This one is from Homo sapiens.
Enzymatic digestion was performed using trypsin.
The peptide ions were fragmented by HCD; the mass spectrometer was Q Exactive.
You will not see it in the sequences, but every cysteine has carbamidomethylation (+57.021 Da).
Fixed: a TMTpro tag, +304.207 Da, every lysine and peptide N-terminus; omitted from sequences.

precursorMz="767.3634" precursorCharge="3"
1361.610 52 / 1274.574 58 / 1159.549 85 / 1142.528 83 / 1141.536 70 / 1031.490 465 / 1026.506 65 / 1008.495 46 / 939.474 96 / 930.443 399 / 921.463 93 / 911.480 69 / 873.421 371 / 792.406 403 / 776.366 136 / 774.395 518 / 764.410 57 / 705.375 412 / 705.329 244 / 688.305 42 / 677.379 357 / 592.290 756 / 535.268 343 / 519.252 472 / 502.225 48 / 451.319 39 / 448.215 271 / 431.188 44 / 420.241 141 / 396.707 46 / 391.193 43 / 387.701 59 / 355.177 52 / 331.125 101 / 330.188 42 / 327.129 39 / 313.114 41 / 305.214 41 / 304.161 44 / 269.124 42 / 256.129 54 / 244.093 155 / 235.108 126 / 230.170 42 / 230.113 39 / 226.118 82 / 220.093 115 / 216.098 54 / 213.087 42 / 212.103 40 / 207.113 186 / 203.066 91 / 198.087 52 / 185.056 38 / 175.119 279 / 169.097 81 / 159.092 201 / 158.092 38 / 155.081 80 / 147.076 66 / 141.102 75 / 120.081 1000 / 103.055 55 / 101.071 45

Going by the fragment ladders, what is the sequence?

The 3+ precursor ion, m/z 767.3634, has neutral mass 2299.068 Da.

y ladder, read from the C-terminal end, beginning with water plus a proton (19.018):
y1 175.119: +156.101 = R
y2 304.161: +129.042 = E
y3 391.193: +87.032 = S
y4 448.215: +57.022 = G
y5 519.252: +71.037 = A
y6 705.329: +186.077 = W
y7 776.366: +71.037 = A
y8 873.421: +97.055 = P
y9 930.443: +57.022 = G
y10 1031.490: +101.047 = T
y11 1159.549: +128.059 = Q
y12 1274.574: +115.025 = perhaps D
y13 1361.610: +87.036 = S
Spacing between the final y ion and MH+: 938.47 = a gap that this step does not resolve

From a start of one proton (1.007), the b ions read from the N-terminal end:
b1 420.241: +419.234 = D with the terminal +304.21
b2 535.268: +115.027 = D
b3 592.290: +57.022 = G
b4 705.375: +113.085 = L/I
b5 792.406: +87.031 = S
b6 939.474: +147.068 = F
b7 1026.506: +87.032 = S
b8 1141.536: +115.030 = perhaps D

Sequence with mass gaps: DDGLSFS[115.030]QTGPAWAGSER. I and L are not distinguished.

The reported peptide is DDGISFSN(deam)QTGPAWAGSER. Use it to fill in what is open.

N(deam) weighs 115.027, for the gap of 115.030.
Calculated mass 2299.068 Da; observed 2299.068 Da.

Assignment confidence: 0.99
Interpreted peaks: 120.081: imm(F), 592.290: b3, 774.395: b5-H2O, 519.252: y5, 1031.490: y10, 705.375: b4, 792.406: b5, 930.443: y9, 873.421: y8, 677.379: a4, 535.268: b2, 175.119: y1, 448.215: y4, 705.329: y6, 159.092: imm(W), 207.113: internal-SF-CO, 244.093: internal-N(deam)Q, 420.241: b1, 776.366: y7, 235.108: internal-SF, 331.125: internal-SN(deam)Q, 939.474: b6, 921.463: b6-H2O, 203.066: internal-SN(deam), 1159.549: y11, 1142.528: y11-NH3, 226.118: internal-GPA, 169.097: internal-PA, 155.081: internal-GP, 141.102: internal-PA-CO, 1141.536: b8, 911.480: a6, 1026.506: b7, 1274.574: y12, 764.410: a5, 216.098: y4-NH3 2+, 256.129: internal-TGP, 355.177: internal-PAW, 1361.610: y13, 502.225: y5-NH3, 1008.495: b7-H2O, 101.071: imm(Q), 304.161: y2, 431.188: y4-NH3, 391.193: y3, 688.305: y6-NH3, 313.114: internal-SN(deam)Q-H2O, 305.214: intact tag, 212.103: internal-QT-H2O, 230.113: internal-QT, 185.056: internal-SN(deam)-H2O, 158.092: y1-NH3